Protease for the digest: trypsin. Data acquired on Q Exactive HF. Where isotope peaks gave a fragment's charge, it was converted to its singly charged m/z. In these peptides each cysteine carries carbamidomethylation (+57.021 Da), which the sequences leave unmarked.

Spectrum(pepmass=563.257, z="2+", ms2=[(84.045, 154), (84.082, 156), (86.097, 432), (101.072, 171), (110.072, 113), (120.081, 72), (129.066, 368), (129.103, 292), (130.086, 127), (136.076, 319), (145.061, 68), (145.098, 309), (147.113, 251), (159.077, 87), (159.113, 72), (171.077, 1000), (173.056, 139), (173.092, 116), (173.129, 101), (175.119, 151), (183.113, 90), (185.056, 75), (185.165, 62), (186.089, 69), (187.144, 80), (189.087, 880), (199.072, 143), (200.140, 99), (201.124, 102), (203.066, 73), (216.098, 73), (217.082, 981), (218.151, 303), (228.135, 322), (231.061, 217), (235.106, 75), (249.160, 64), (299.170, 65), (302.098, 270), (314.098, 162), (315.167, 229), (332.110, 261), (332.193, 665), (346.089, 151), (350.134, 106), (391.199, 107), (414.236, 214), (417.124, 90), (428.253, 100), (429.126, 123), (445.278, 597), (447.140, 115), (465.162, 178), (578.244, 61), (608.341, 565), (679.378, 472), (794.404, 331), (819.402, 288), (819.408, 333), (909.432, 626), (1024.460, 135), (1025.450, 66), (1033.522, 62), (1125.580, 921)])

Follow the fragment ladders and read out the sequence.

Neutral mass 1124.499 Da (precursor m/z 563.257, 2+).

y ions, from the C-terminus, starting at water plus a proton (19.018):
y1 147.113: +128.095 = K
y2 218.151: +71.038 = A
y3 332.193: +114.042 = N
y4 445.278: +113.085 = L/I
y5 608.341: +163.063 = Y
y6 679.378: +71.037 = A
y7 794.404: +115.026 = D
y8 909.432: +115.028 = D
y9 1024.460: +115.028 = D
Mass difference, last y ion to MH+: 101.05 = T

Stepping through the b ions from the N-terminus, beginning from a proton (1.007):
b2 217.082: +216.075 = a gap that may be D + T, or E + S (this step gives no order)
b3 332.110: +115.028 = D
b4 447.140: +115.030 = D

The matching sequence is TDDDAYLNAK, which has a calculated mass of 1124.499 Da. Telling L from I takes more than these masses.

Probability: 99%
Annotated peaks:
y1	147.113
y2	218.151
y3	332.193
y4	445.278
y5	608.341
y6	679.378
y7	794.404
y8	909.432
y9	1024.460
b2	217.082
b3	332.110
b4	447.140
y1-H2O	129.103
y1-NH3	130.086
y2-H2O	200.140
y2-NH3	201.124
y3-NH3	315.167
y4-NH3	428.253
b2-H2O	199.072
b3-H2O	314.098
b4-H2O	429.126
a2	189.087
int(NA)	186.089
int(DD-CO)	203.066
int(LN)	228.135
int(DD)	231.061
int(AY)	235.106
int(LNA)	299.170
int(DDA)	302.098
int(DDD)	346.089
int(DAY)	350.134
int(YLN)	391.199
int(DDDA)	417.124
int(DDAY)	465.162
Imm-K-NH3	84.082
Imm-L/I	86.097
Imm-Y	136.076